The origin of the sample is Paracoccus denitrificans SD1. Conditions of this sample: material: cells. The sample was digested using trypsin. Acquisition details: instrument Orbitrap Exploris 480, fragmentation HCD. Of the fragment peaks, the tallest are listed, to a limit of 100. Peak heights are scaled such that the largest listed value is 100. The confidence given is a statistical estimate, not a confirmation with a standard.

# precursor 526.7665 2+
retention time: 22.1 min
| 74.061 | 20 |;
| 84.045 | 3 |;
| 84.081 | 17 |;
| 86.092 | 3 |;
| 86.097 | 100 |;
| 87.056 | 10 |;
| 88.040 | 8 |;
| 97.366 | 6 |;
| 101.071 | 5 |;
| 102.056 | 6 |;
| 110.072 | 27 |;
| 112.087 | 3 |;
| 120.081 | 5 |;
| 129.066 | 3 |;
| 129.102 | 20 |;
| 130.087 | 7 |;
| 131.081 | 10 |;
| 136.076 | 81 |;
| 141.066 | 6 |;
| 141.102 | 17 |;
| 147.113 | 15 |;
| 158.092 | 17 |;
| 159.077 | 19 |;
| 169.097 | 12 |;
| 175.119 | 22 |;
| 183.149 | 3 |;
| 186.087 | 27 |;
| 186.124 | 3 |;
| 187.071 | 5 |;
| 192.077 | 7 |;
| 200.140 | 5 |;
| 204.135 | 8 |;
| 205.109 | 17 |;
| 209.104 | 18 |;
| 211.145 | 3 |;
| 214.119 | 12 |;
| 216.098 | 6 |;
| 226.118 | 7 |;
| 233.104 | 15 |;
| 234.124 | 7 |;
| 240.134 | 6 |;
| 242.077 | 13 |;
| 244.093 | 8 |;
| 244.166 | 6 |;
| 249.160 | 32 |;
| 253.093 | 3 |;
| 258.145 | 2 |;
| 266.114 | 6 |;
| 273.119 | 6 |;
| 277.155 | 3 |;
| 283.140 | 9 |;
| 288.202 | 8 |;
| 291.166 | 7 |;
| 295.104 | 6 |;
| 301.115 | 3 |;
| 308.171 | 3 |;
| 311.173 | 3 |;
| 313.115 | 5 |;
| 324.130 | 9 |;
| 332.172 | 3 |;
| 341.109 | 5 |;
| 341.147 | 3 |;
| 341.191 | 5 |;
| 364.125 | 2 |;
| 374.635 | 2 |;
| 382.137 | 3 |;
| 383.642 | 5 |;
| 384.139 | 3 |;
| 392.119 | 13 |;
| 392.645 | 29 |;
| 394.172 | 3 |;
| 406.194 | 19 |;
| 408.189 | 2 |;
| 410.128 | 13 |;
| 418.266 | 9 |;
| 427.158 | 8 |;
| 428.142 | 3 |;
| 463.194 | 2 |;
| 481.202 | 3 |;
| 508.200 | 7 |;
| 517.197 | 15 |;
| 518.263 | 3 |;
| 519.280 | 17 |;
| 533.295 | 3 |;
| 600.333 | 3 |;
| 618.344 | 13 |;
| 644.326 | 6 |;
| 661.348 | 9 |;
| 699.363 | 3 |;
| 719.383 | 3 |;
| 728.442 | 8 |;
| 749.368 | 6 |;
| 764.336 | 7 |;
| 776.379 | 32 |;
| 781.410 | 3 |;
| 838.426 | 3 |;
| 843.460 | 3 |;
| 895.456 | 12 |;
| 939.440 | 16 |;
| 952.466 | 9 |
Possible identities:
#1 LYDQDGTLK (firm, 99%)
Modifications: none | Mass error: -0.1 ppm | From protein: 3-mercaptopyruvate sulfurtransferase (Pden_0631, A1AZP9) | Position in protein: 210-218 | Protein's organism: Paracoccus denitrificans | Order not shown by the fragments: G6-L8
Marked peaks: 86.097 immonium L/I, 136.076 immonium Y, 249.160 a(2), 776.379 y(7), 74.061 immonium T, 129.102 y(1)-H2O, 84.081 immonium K-NH3, 939.440 y(8), 147.113 y(1), 661.348 y(6), 418.266 y(4), 88.040 immonium D, 130.087 y(1)-NH3, 644.326 y(6)-NH3, 101.071 immonium Q, 277.155 b(2), 84.045 immonium Q-NH3, 301.115 int QDG, 533.295 y(5), 258.145 y(5)-H2O^2